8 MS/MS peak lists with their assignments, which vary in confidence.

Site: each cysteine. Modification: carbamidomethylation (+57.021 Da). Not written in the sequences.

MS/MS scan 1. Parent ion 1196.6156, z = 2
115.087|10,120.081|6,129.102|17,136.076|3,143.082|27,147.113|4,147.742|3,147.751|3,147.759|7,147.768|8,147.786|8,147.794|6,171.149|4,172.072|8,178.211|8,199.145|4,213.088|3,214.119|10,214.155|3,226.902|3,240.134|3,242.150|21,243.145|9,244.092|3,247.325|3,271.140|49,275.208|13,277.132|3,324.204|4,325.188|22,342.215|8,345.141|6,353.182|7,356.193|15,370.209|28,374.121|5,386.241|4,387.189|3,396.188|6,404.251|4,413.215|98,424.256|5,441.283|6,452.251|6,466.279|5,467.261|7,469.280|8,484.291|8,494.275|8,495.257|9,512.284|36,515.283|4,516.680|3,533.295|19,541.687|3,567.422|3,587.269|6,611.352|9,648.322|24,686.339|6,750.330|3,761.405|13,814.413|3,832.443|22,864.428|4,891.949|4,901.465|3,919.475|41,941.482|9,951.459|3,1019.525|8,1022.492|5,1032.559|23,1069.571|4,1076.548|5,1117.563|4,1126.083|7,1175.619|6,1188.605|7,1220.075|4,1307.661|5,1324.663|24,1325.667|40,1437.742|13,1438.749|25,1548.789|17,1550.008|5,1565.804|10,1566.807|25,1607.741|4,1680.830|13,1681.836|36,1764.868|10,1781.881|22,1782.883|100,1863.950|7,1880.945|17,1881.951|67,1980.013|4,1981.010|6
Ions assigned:
147.113  y1+
275.208  y2+
404.251  y3+
533.295  y4+
648.322  y5+
761.405  y6+
832.443  y7+
919.475  y8+
1032.559  y9+
1324.663  y11+
1437.742  y12+
1565.804  y13+
1680.830  y14+
1781.881  y15+
1880.945  y16+
1980.013  y17+
1076.548  y19++
1126.083  y20++
129.102  y1-H2O+
386.241  y3-H2O+
515.283  y4-H2O+
901.465  y8-H2O+
1548.789  y13-NH3+
1764.868  y15-NH3+
1863.950  y16-NH3+
1117.563  y20-NH3++
171.149  internal VV-CO
199.145  internal VV
214.155  internal QL-CO
242.150  internal QL
244.092  internal DQ
345.141  internal TDQ
374.121  internal DEE
387.189  internal EEK
136.076  imm. Y
1981.010  y17+ M+1
First choice: [Acetyl]-VVN[Deamidated]GVVTDQLEYLSAIDEEKK
Certainty: high

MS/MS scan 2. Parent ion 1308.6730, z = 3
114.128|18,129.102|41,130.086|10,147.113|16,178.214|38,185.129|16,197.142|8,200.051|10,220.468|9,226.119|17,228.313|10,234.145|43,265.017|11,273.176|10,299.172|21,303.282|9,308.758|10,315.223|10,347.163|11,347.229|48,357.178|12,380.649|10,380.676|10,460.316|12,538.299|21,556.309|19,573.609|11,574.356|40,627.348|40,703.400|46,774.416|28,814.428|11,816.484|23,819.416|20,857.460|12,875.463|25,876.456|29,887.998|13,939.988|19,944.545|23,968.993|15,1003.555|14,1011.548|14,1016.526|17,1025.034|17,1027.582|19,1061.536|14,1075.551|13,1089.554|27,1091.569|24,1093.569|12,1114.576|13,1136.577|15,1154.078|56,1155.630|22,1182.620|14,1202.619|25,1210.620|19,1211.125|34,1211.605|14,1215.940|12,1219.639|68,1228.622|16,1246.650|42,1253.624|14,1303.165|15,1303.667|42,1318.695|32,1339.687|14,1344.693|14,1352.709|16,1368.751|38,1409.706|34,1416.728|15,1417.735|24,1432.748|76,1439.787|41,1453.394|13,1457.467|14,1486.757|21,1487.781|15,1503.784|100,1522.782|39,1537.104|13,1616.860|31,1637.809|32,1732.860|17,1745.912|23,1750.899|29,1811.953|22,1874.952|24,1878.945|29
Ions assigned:
147.113  y1+
234.145  y2+
347.229  y3+
460.316  y4+
574.356  y5+
703.400  y6+
816.484  y7+
944.545  y8+
1091.569  y9+
1219.639  y10+
1318.695  y11+
1432.748  y12+
1503.784  y13+
1616.860  y14+
1745.912  y15+
1874.952  y16+
185.129  b2+
299.172  b3+
556.309  b5+
627.348  b6+
774.416  b7+
875.463  b8+
1003.555  b9+
1246.650  b11+
1409.706  b12+
1522.782  b13+
1637.809  b14+
819.416  b14++
1750.899  b15+
1878.945  b16+
939.988  b16++
1025.034  b18++
1089.554  b19++
1154.078  b20++
1210.620  b21++
1303.165  b23++
1352.709  b24++
1416.728  b25++
129.102  y1-H2O+
130.086  y1-NH3+
1027.582  y9-CH4SO+
1155.630  y10-CH4SO+
1202.619  y10-NH3+
1368.751  y12-CH4SO+
1439.787  y13-CH4SO+
1486.757  y13-NH3+
538.299  b5-H2O+
857.460  b8-H2O+
1228.622  b11-H2O+
1016.526  b18-NH3++
357.178  internal DLQ
876.456  b8+ M+1
1211.125  b21++ M+1
1303.667  b23++ M+1
1487.781  y13-NH3+ M+1
First choice: ALNKEAFTKENYLDLQGLEEIANVQM[Oxidation]QLENIISK selected as M+1
Certainty: high

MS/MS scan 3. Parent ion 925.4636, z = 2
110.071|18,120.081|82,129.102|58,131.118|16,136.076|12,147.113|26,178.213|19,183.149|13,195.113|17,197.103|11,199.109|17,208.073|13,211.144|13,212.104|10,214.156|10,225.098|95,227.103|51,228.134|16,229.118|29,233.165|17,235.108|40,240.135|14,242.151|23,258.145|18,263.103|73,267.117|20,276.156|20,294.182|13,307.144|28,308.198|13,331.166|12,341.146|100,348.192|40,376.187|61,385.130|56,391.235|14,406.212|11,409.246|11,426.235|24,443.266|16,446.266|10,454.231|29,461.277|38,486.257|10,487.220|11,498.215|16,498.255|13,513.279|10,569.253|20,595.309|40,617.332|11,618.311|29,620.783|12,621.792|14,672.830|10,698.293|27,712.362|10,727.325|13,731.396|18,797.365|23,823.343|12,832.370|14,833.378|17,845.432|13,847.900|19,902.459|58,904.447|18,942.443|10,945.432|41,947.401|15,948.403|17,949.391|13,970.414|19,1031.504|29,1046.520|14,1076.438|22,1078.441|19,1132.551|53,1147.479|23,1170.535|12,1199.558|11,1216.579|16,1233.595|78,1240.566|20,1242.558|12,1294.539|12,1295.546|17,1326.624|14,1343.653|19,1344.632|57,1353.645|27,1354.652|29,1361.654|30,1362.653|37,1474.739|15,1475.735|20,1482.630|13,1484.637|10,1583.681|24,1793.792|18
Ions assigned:
147.113  y1+
276.156  y2+
618.311  y5+
731.396  y6+
845.432  y7+
902.459  y8+
1031.504  y9+
1132.551  y10+
1233.595  y11+
1361.654  y12+
1474.739  y13+
229.118  b2+
376.187  b3+
617.332  b5+
129.102  y1-H2O+
258.145  y2-H2O+
486.257  y4-H2O+
1216.579  y11-NH3+
1343.653  y12-H2O+
1344.632  y12-NH3+
348.192  a3+
331.166  internal QTT
120.081  imm. F
1362.653  y12+ M+1
1475.735  y13+ M+1
First choice: IN[Deamidated]FIQTTEGNLNEVEK
Certainty: high

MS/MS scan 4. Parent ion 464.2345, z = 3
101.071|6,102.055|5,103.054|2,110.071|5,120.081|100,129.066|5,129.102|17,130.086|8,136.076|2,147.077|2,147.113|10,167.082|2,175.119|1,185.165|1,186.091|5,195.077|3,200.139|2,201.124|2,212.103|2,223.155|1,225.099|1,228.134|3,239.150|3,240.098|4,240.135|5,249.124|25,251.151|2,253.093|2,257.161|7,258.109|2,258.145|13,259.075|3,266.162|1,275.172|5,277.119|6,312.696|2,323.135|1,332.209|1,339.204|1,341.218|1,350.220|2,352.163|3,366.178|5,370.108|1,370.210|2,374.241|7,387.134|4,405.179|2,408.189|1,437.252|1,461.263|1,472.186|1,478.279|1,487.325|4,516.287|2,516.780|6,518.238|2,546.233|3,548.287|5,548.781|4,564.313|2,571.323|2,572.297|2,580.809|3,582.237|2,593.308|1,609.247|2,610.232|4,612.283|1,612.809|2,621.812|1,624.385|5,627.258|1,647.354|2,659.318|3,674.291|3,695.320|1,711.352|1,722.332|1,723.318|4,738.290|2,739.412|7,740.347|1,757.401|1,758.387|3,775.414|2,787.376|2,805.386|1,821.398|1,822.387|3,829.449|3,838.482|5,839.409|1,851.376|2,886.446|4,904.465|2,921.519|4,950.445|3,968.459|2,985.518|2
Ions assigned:
147.113  y1+
275.172  y2+
374.241  y3+
487.325  y4+
624.385  y5+
312.696  y5++
739.412  y6+
370.210  y6++
838.482  y7+
985.518  y8+
621.812  y10++
277.119  b2+
405.179  b3+
129.102  y1-H2O+
130.086  y1-NH3+
257.161  y2-H2O+
258.145  y2-NH3+
921.519  y8-CH4SO+
548.287  y9-H2O++
548.781  y9-NH3++
612.809  y10-H2O++
249.124  a2+
200.139  internal VQ-CO
223.155  internal HL-CO
225.099  internal DH-CO
228.134  internal VQ
240.098  internal EQ-H2O
251.151  internal HL
253.093  internal DH
258.109  internal EQ
341.218  internal LVQ
350.220  internal HLV
352.163  internal VDH
366.178  internal DHL
478.279  internal HLVQ
101.071  imm. Q
102.055  imm. E
110.071  imm. H
120.081  imm. F
First choice: FEQM[Oxidation]VDHLVQK selected as M+1
Certainty: high

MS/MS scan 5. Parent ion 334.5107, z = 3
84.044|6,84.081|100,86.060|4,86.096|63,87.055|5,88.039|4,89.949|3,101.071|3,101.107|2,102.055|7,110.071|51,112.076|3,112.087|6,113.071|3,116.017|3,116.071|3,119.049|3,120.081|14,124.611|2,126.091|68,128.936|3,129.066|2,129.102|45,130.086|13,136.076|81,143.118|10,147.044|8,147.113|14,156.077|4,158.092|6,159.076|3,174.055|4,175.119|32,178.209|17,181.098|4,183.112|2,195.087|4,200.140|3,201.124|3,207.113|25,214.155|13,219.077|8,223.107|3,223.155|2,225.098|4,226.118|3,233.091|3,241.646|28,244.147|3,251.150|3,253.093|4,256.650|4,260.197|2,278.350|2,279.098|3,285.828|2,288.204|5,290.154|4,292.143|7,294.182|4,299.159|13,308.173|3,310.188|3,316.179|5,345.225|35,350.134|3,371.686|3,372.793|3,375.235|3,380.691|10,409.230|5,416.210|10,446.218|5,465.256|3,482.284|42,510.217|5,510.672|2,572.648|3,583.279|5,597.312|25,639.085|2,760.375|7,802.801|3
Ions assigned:
175.119  y1+
288.204  y2+
345.225  y3+
482.284  y4+
241.646  y4++
597.312  y5+
299.159  y5++
760.375  y6+
380.691  y6++
416.210  y7++
86.060  b1++
158.092  y1-NH3+
465.256  y4-NH3+
290.154  y5-H2O++
371.686  y6-H2O++
143.118  a1+
214.155  a2+
195.087  internal HG
225.098  internal DH-CO
253.093  internal DH
279.098  internal YD
308.173  internal HGI
350.134  internal AYD
84.081  imm. K-NH3
86.096  imm. L/I
88.039  imm. D
101.107  imm. K
110.071  imm. H
112.087  imm. R-NH3
136.076  imm. Y
First choice: [Acetyl]-KAYDHGIR
Certainty: high

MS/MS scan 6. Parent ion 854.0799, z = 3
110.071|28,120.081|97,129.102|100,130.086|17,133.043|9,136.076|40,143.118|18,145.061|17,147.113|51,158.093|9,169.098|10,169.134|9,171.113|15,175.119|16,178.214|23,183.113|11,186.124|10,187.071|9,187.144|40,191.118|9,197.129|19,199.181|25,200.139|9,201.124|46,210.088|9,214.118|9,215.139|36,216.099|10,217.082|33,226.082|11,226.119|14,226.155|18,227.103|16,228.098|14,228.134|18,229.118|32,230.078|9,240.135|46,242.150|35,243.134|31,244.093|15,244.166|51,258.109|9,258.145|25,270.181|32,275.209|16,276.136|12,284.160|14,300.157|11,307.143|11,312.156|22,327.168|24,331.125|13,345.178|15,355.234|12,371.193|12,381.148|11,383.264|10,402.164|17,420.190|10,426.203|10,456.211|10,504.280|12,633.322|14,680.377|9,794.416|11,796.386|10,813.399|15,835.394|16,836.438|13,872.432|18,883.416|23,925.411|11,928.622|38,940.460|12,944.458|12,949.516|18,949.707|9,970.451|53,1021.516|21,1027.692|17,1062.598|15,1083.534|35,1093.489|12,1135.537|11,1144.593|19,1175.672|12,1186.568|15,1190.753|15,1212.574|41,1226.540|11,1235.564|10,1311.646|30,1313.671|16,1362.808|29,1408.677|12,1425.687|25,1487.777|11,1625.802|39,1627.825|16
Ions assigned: no assignments
First choice: unassigned

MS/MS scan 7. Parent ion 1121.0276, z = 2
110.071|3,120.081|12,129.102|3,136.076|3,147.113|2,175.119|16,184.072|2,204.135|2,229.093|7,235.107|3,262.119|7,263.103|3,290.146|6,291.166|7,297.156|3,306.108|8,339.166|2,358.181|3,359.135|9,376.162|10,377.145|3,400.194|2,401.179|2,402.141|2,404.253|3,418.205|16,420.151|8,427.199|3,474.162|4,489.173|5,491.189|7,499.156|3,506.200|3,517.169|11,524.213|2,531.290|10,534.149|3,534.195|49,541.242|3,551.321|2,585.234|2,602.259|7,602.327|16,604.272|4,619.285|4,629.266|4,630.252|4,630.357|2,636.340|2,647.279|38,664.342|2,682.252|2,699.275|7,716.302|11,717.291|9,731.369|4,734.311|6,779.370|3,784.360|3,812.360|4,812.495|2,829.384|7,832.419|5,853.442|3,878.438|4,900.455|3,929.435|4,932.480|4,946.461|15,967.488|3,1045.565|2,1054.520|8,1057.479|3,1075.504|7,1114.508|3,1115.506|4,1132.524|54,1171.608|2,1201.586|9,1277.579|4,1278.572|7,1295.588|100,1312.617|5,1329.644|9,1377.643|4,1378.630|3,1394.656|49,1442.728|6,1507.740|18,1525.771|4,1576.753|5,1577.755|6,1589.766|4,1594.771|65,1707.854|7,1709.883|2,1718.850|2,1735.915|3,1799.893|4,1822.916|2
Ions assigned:
175.119  y1+
290.146  y2+
418.205  y3+
531.290  y4+
602.327  y5+
731.369  y6+
832.419  y7+
1075.504  y9+
1132.524  y10+
1394.656  y12+
1507.740  y13+
1594.771  y14+
1707.854  y15+
946.461  b8+
1295.588  b11+
400.194  y3-H2O+
401.179  y3-NH3+
1114.508  y10-H2O+
1115.506  y10-NH3+
1377.643  y12-NH3+
1576.753  y14-H2O+
1577.755  y14-NH3+
929.435  b8-NH3+
1277.579  b11-H2O+
235.107  internal FN[Deamidated]-CO
263.103  internal FN[Deamidated]
377.145  internal FN[Deamidated]N
120.081  imm. F
136.076  imm. Y
1378.630  y12-NH3+ M+1
First choice: [Acetyl]-DFN[Deamidated]NISLVYGENTEAIQDR
Certainty: fairly high

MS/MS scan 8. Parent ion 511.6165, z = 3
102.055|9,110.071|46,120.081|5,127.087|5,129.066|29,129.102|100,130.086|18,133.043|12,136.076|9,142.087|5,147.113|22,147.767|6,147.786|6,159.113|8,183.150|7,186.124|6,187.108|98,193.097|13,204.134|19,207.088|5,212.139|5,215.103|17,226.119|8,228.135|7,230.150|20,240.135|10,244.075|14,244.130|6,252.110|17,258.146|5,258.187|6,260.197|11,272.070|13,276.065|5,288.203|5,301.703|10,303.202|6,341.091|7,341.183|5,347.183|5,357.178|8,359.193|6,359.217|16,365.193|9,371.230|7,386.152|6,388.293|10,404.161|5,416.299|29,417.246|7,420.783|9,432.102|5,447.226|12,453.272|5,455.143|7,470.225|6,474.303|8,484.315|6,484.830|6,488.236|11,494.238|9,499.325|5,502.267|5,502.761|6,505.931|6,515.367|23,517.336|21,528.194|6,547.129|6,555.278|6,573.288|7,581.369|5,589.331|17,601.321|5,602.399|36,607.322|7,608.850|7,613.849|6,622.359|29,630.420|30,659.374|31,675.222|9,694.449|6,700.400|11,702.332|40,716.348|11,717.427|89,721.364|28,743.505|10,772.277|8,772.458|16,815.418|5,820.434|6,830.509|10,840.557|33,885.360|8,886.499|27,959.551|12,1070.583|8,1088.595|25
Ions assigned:
147.113  y1+
416.299  y3+
515.367  y4+
258.187  y4++
602.399  y5+
301.703  y5++
717.427  y6+
359.217  y6++
830.509  y7+
959.551  y8+
1088.595  y9+
608.850  y10++
659.374  y11++
215.103  b2+
573.288  b5+
702.332  b6+
815.418  b7+
129.102  y1-H2O+
130.086  y1-NH3+
700.400  y6-NH3+
1070.583  y9-H2O+
555.278  b5-H2O+
187.108  a2+
341.183  internal TKE-H2O
359.193  internal TKE
488.236  internal TKEE
102.055  imm. E
First choice: DVTKEEIN[Deamidated]SVLRK selected as M+1
Certainty: high

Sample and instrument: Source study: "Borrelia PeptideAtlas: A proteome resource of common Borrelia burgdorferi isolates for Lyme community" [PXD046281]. The origin of the sample is Borreliella burgdorferi. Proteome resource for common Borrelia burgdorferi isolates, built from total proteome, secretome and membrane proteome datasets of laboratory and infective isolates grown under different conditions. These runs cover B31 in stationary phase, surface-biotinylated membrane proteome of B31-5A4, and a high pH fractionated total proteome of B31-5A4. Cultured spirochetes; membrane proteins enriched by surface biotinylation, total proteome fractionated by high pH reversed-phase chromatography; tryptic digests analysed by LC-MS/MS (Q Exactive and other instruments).